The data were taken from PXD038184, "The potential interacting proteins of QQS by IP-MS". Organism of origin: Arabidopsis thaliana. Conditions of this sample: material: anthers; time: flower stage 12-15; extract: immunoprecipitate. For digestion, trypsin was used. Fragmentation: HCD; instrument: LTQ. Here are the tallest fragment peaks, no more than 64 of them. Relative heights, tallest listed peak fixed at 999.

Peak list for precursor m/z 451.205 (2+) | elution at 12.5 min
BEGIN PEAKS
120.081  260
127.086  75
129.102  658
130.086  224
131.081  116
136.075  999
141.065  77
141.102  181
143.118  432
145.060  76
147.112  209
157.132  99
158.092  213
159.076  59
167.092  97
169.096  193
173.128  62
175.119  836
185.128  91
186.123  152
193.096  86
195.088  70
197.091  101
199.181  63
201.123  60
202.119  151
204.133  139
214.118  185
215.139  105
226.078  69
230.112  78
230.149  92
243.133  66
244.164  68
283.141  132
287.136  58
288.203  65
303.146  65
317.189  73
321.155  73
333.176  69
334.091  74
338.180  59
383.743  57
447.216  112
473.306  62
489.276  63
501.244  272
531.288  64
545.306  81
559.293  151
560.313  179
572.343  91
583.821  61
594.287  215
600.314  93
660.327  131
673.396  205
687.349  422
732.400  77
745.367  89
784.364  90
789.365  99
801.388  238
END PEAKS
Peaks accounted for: 147.112 y1 +K | 333.176 y2 +E[+57.0215] | 447.216 y3 +N | 594.287 y4 +F | 145.060 b2 +SG | 129.102 y1-H2O | 130.086 y1-NH3 | 120.081 immonium F | 136.075 immonium Y
Likeliest peptide: SGYFNE[+57.0215]K, 75%
Measured neutral mass: 900.395 Da